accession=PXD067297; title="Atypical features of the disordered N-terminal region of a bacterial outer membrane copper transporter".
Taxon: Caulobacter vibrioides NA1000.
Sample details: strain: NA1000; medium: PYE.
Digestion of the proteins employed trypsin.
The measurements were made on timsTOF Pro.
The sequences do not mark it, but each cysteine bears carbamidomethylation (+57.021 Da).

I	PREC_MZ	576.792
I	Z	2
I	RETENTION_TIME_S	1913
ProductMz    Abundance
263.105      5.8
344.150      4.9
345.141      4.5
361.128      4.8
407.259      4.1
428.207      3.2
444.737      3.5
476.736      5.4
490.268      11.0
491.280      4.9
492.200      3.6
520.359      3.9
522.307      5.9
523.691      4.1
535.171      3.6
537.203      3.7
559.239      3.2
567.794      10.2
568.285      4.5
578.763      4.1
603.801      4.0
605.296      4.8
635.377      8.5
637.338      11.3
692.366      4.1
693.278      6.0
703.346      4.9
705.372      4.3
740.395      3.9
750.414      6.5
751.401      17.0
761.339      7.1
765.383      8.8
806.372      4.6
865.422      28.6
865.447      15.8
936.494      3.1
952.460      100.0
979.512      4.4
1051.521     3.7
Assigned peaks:
407.259	y3+ +FLK
520.359	y4+ +L
635.377	y5+ +D
750.414	y6+ +N(deam)
865.422	y7+ +D
952.460	y8+ +S
476.736	y8++
1051.521	y9+ +V
567.794	precursor-H2O++
568.285	precursor-NH3++
Possible identities: {"TVSDN(deam)DLFLK": "99%"}
Calculated monoisotopic mass: 1151.5710 Da | Explained intensity: 50% | Cleavages seen: 7 of 9